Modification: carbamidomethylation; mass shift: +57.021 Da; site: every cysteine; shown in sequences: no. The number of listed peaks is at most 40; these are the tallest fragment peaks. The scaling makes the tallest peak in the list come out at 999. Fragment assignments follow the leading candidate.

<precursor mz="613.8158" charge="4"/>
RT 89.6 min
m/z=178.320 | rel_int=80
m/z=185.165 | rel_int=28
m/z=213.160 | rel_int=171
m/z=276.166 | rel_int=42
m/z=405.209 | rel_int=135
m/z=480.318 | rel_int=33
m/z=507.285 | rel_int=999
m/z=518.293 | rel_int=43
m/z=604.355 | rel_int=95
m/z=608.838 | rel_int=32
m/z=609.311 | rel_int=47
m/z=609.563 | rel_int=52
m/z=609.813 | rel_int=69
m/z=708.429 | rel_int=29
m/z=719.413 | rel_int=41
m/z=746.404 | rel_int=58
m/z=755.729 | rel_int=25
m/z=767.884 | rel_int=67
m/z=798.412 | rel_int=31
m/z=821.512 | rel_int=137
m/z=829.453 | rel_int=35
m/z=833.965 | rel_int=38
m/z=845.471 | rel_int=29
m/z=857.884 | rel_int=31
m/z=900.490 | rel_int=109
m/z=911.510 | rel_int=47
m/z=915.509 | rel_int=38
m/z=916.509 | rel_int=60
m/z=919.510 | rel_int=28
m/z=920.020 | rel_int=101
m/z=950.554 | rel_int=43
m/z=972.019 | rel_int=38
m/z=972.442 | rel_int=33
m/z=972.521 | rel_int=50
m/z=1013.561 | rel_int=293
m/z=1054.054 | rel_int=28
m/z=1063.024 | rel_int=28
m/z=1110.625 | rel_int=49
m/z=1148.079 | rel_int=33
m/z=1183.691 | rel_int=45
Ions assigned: {"915.509": "y17 2+", "833.965": "z16 2+", "972.019": "z18 2+ +EF", "972.442": "c9", "1063.024": "c20 2+", "1148.079": "c22 2+ +AV", "609.311": "parent-H2O 4+", "609.563": "parent-NH3 4+", "609.813": "parent-NH3 4+ M+1", "972.521": "z18 2+ M+1"}
Proposed peptide: DGSAYEFKGDPVVESDKIGIAVR
Certainty: probable, 90%
Mods: none
Molecular formula: C108H170N28O37
Precursor mass error: +2.4 ppm
Share of listed intensity explained: 13%
Bond coverage: 6 of 22
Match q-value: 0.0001
Precursor neutral mass: 2451.234 Da
Stretches of unproven order: D1-Y5, K8-G9, D10-I20, A21-V22
Likely interfering peptide: VLPAVEVLETR (2+), giving b2 213.160, y2 276.166, y3 405.209, b5 480.318, y4 518.293, b7 708.429, y6 746.404, b8 821.512, y7 845.471, y8 916.509, b9 950.554, y9 1013.561

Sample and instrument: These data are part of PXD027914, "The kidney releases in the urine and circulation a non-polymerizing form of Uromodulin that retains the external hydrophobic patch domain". Conditions of this sample: organism: Homo sapiens; method: Orbitrap Fusion Lumos, trypsin digest, EThcD. Cleaved with trypsin. Ion dissociation was performed by EThcD.